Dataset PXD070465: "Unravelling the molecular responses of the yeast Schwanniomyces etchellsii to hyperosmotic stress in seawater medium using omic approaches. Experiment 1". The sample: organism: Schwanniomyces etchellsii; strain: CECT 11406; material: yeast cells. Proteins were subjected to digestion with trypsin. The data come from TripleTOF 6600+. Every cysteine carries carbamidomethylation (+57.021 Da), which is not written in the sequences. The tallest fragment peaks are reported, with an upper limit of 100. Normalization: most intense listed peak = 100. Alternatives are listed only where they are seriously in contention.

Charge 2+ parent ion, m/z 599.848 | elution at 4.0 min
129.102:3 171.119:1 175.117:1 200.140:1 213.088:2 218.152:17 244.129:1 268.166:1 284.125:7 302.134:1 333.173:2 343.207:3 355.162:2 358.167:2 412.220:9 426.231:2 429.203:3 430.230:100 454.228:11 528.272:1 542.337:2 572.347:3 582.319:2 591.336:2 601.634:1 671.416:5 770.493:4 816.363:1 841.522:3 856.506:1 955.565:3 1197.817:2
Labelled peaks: {"175.117": "y1 +R", "343.207": "y3 +PA", "572.347": "y5 +TK", "671.416": "y6 +V", "770.493": "y7 +V", "841.522": "y8 +A", "955.565": "y9 +N", "542.337": "y10^2+ +K", "244.129": "b2 +DK", "358.167": "b3 +N", "429.203": "b4 +A", "528.272": "b5 +V", "856.506": "b8 +VTK", "591.336": "prec-NH3^2+"}
Call: DKNAVVTKPAR (confidence 0.99)
PTMs: none; Chemical formula: C51H91N17O16; Share of listed intensity explained: 17%; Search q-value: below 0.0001; Stretches of unproven order: T7-K8, P9-A10